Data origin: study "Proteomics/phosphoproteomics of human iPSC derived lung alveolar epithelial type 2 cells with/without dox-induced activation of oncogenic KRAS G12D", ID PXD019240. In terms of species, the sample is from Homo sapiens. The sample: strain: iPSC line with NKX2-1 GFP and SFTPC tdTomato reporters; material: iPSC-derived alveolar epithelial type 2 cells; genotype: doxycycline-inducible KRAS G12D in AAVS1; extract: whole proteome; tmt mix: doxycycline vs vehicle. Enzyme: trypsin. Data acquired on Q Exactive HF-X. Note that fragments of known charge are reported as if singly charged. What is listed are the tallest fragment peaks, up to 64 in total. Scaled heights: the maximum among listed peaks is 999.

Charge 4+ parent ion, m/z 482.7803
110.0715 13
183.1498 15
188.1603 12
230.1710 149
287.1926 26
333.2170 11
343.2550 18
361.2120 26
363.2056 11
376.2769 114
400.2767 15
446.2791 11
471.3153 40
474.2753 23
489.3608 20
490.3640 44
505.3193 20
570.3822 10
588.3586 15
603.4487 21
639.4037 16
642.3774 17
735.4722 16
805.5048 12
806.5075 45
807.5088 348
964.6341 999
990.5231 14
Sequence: [TMT6plex]-IGAVSAPIYNAHEK[TMT6plex]
Probability: 90%
PTMs: a TMT 6/10/11-plex tag on the N-terminus and a TMT 6/10/11-plex tag on K14; Monoisotopic mass: 1927.0933 Da; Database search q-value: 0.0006; Source protein: von Willebrand factor A domain-containing protein 8 (VWA8, A3KMH1); Organism: Homo sapiens; Neutral mass: 1927.092 Da
Peak assignments: 376.2769 is y1, 505.3193 is y2, 642.3774 is y3, 990.5231 is y6, 343.2550 is b1, 400.2767 is b2, 471.3153 is b3, 570.3822 is b4, 639.4037 is b5-H2O, 110.0715 is immonium H, 230.1710 is cleaved tag